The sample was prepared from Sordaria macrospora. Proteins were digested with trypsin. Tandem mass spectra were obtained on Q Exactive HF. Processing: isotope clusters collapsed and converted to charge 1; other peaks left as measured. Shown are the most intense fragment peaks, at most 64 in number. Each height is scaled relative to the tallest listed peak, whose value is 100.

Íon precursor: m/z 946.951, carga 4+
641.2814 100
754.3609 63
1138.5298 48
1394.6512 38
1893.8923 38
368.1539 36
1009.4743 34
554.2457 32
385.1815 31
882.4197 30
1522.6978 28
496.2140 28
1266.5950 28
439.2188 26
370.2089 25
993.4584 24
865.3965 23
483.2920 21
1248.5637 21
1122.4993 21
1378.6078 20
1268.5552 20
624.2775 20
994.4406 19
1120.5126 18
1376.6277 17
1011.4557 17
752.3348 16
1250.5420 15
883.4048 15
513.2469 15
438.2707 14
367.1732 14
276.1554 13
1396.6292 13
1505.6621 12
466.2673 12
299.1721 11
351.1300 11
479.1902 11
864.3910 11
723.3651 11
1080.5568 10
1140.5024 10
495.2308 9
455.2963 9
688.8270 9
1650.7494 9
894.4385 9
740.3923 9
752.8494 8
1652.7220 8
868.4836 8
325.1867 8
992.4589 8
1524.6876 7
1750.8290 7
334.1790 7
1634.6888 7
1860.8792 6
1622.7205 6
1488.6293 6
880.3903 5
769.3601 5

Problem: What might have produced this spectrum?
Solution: ALANIQEKPN[Deamidated]GAGNDQQQQQQQQQQQQLSDYEK
Confidence in the match: strong, 85%
Lower-ranked matches: ALANIQEKPNGAGN[Deamidated]DQQQQQQQQQQQQLSDYEK - very weak, 5%

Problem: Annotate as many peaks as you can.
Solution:
  276.16 y2
  299.17 int(LAN)
  370.21 b4
  385.18 int(QQQ)
  439.22 y3
  455.30 a5
  466.27 b5-17
  483.29 b5
  554.25 y4
  641.28 y5
  688.83 y11-18(2+)
  723.37 b7-17
  740.39 b7
  752.85 y12-18(2+)
  754.36 y6
  865.40 y7-17
  868.48 b8
  882.42 y7
  992.46 y8-18
  993.46 y8-17
  1080.56 b10
  1138.53 y9
  1266.60 y10
  1394.65 y11
  1522.70 y12
  1750.83 b17
  1860.88 b18-18

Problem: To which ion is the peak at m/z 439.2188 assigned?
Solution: m/z 439.2188 is assigned as y3, that is, the last 3 residues (YEK), charge 1+.

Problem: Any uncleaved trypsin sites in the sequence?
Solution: None were missed.

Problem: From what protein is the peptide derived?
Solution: Phosphatidate cytidylyltransferase (SMACR_07265, A0A8S8ZM23), residues 34 to 66.